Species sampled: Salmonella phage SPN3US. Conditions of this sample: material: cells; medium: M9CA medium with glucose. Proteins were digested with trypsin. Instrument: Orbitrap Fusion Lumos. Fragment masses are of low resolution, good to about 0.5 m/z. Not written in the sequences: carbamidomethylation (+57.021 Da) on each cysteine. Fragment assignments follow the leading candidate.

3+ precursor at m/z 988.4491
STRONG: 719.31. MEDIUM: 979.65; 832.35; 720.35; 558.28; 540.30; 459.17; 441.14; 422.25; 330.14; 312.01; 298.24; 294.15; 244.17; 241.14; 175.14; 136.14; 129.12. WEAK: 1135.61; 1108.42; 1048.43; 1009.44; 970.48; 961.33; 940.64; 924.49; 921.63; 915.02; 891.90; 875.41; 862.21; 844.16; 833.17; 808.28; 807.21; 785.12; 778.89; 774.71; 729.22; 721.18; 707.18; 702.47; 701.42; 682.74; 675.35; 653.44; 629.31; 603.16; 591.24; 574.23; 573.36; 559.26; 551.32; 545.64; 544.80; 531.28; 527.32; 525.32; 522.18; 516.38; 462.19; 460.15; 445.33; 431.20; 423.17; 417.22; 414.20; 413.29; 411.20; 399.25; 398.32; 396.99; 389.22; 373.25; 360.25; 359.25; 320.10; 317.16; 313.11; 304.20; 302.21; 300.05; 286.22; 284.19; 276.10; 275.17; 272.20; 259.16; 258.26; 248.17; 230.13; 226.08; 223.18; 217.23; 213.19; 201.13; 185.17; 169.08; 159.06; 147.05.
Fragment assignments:
* 147.05 = y1
* 275.17 = y2
* 422.25 = y3
* 551.32 = y4
* 719.31 = y6
* 832.35 = y7
* 1048.43 = y9
* 1135.61 = y10
* 259.16 = b2
* 330.14 = b3
* 459.17 = b4
* 558.28 = b5
* 682.74 = b12 2+
* 915.02 = b16 2+
* 129.12 = y1-H2O
* 701.42 = y6-H2O
* 441.14 = b4-H2O
* 302.21 = a3
* 431.20 = a4
* 136.14 = imm(Y)
* 460.15 = b4 isotope
* 720.35 = y6 isotope
* 833.17 = y7 isotope
Candidates, best first:
1. (ac)-ESAEVFDTKGEESDVYSSEIPAEFQK, 0.85
Chemical formula: C129H191N29O51
Monoisotopic mass: 2962.3244 Da
Precursor error: +0.4 ppm
Bond coverage: 13 of 25